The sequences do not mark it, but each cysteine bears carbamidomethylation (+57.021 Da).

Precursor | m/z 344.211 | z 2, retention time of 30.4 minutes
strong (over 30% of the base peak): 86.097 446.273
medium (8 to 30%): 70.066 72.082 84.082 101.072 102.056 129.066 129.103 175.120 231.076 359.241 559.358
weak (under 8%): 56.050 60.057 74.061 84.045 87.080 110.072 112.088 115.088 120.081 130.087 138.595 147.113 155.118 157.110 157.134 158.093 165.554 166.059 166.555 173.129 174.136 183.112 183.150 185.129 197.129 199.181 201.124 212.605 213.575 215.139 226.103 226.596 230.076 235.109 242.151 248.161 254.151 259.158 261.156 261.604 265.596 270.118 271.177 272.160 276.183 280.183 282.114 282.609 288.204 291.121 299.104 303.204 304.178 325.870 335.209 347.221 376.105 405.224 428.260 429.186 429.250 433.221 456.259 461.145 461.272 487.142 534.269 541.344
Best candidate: GALSALR
Conf.: probable
Also possible: none found
Elemental formula: C29H54N10O9; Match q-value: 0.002; Species: Homo sapiens; Precursor neutral mass: 686.407 Da
Fragment matches: 175.120 -> y1; 288.204 -> y2; 359.241 -> y3; 446.273 -> y4; 559.358 -> y5; 280.183 -> y5(2+); 129.066 -> b2; 242.151 -> b3; 157.110 -> y1-H2O; 158.093 -> y1-NH3; 271.177 -> y2-NH3; 428.260 -> y4-H2O; 429.250 -> y4-NH3; 541.344 -> y5-H2O; 101.072 -> a2; 335.209 -> p-H2O(2+); 157.134 -> int AL-CO; 173.129 -> int LS-CO; 183.112 -> int LS-H2O; 185.129 -> int AL; 201.124 -> int LS; 254.151 -> int ALS-H2O; 272.160 -> int ALS; 86.097 -> L/I immonium; 112.088 -> R-NH3 immonium

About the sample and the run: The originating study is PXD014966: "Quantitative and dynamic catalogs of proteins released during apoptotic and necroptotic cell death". The sample derives from Homo sapiens. Sample details: treatment: vehicle (DMSO); time: 7 h; method: label-free. The peptides come from proteins digested with trypsin. Fragmentation | HCD.